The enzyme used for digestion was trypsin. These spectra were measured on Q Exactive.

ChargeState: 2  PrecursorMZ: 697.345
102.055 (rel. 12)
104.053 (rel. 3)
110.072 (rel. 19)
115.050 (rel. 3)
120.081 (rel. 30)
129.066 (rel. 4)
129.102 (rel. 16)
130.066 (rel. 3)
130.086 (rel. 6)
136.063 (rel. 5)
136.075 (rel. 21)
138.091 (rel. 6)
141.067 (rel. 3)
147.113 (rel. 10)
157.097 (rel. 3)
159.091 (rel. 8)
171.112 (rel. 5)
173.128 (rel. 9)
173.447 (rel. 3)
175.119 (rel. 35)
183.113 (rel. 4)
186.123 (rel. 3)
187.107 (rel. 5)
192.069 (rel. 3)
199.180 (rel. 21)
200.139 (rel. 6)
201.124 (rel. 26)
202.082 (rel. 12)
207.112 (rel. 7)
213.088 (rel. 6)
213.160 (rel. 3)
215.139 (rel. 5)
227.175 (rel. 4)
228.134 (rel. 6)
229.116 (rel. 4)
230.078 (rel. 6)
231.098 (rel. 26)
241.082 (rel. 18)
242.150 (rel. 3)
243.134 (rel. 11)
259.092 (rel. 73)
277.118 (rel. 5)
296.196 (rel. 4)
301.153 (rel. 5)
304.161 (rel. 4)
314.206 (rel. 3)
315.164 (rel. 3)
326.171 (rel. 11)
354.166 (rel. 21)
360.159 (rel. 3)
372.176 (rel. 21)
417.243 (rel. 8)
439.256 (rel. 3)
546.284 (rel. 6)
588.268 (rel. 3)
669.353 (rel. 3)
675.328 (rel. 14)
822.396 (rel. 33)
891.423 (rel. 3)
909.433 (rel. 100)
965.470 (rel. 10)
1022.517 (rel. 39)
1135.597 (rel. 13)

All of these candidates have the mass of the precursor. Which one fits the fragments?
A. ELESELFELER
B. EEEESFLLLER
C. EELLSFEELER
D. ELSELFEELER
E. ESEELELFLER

C.

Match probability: 0.99
Interpreted peaks: a1 102.055, immonium F 120.081, internal LS-CO 173.128, y1 175.119, internal LS-H2O 183.113, internal LL-CO 199.180, internal LS 201.124, internal EL-CO 215.139, internal LL 227.175, a2 231.098, b2-H2O 241.082, internal EL 243.134, b2 259.092, internal FE 277.118, internal LLS-H2O 296.196, y2 304.161, internal LLS 314.206, b3-H2O 354.166, b3 372.176, y3 417.243, y4 546.284, y5 675.328, y6 822.396, y7-H2O 891.423, y7 909.433, y8 1022.517, y9 1135.597